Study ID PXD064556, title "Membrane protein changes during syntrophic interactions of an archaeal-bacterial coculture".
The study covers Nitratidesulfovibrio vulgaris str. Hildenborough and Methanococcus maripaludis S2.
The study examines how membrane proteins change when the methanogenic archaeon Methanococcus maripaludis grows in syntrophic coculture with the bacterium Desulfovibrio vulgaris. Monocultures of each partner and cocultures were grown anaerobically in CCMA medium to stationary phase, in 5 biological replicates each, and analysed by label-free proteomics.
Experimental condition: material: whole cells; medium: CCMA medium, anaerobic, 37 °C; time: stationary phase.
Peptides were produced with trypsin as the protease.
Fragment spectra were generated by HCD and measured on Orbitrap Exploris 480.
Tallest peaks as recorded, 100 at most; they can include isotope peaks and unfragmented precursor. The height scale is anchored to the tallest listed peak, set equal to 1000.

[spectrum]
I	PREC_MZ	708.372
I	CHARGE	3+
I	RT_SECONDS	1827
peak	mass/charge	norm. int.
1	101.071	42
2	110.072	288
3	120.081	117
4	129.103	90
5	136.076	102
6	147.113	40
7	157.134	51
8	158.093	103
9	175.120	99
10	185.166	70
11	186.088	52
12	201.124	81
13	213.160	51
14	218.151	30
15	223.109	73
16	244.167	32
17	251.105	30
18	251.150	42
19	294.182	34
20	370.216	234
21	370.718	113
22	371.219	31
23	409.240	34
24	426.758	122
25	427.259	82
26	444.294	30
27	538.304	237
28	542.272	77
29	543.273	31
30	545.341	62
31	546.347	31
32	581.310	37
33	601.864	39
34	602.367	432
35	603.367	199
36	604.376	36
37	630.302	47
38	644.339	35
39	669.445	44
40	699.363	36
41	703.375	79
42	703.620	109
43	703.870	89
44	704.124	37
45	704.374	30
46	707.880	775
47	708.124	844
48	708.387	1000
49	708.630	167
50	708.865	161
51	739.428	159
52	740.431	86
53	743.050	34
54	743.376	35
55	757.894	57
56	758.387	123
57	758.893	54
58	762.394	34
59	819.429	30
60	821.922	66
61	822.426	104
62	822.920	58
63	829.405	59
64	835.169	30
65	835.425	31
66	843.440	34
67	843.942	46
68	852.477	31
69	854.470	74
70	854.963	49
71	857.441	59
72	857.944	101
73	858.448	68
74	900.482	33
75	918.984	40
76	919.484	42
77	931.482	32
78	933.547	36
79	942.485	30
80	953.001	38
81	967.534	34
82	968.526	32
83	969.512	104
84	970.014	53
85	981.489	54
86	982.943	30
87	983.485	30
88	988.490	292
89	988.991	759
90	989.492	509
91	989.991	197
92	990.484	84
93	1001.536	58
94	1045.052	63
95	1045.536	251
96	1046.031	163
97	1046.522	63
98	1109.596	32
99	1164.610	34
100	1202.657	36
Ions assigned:
129.103 y1-H2O
136.076 Imm-Y
147.113 y1
158.093 a2
186.088 b2
201.124 y2-NH3
218.151 y2
644.339 b12-H2O++
703.375 y13-NH3++
703.870 y13-NH3++ iso1
704.374 y13-NH3++ iso2
854.470 y16++
918.984 y17++
919.484 y17++ iso1
969.512 y18++
970.014 y18++ iso1
981.489 y9
988.991 b19++
989.492 b19++ iso1
989.991 b19++ iso2
990.484 b19++ iso3
1109.596 y10
Proposed sequence: NATEGLDLTVKYSVEDAVAK, 0.90
Modifications: none
Calculated mass: 2122.0794 Da
Intensity explained: 24%
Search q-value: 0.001
Protein match: Large ribosomal subunit protein uL1 (rplA, Q727D0)